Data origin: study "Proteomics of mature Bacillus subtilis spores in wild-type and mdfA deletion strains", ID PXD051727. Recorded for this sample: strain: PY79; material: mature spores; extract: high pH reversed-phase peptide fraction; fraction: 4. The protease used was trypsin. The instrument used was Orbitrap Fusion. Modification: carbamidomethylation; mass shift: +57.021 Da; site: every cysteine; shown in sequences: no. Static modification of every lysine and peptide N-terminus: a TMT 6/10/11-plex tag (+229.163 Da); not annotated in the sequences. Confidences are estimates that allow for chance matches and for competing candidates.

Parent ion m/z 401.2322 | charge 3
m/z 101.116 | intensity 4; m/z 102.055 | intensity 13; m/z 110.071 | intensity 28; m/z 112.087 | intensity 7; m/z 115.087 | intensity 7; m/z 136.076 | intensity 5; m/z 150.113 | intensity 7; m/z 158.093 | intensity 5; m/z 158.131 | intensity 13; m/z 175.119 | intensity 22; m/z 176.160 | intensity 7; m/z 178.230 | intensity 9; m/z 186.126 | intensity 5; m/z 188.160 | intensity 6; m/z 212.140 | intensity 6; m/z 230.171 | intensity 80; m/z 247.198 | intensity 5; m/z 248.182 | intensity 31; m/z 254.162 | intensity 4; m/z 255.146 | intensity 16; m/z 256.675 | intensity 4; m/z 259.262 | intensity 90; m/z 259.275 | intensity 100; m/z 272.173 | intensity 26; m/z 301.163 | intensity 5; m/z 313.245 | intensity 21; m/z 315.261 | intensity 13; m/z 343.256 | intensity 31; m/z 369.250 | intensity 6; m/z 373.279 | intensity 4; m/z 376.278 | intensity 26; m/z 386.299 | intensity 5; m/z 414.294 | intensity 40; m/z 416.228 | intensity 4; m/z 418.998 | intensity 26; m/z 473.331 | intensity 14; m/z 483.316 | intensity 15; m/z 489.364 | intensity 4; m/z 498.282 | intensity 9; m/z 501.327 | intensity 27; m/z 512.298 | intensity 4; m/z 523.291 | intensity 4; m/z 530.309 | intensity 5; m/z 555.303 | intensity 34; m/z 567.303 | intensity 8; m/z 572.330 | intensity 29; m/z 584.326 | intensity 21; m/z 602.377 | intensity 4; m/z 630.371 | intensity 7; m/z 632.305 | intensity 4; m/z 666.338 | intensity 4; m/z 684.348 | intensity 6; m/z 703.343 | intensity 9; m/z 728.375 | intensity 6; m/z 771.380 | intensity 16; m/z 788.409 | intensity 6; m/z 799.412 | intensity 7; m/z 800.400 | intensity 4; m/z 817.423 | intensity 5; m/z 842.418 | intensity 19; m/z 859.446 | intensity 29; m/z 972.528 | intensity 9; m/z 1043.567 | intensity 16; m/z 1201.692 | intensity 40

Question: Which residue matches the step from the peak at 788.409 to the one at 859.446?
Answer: The spacing comes out at 71.037. That corresponds to alanine (A), residue mass 71.037.

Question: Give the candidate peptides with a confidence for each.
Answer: LASEGSRPR
Confidence in the match: 0.99

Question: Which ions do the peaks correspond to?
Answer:
* 102.055 = imm E
* 112.087 = imm R-NH3
* 158.093 = y1-NH3
* 175.119 = y1
* 230.171 = whole tag
* 254.162 = y2-H2O
* 255.146 = y2-NH3
* 272.173 = y2
* 301.163 = internal GSR
* 315.261 = a1
* 343.256 = b1
* 386.299 = a2
* 414.294 = b2
* 473.331 = a3
* 483.316 = b3-H2O
* 498.282 = y4-NH3
* 501.327 = b3
* 555.303 = y5-NH3
* 572.330 = y5
* 602.377 = a4
* 630.371 = b4
* 684.348 = y6-NH3
* 771.380 = y7-NH3
* 788.409 = y7
* 842.418 = y8-NH3
* 859.446 = y8
* 1201.692 = precursor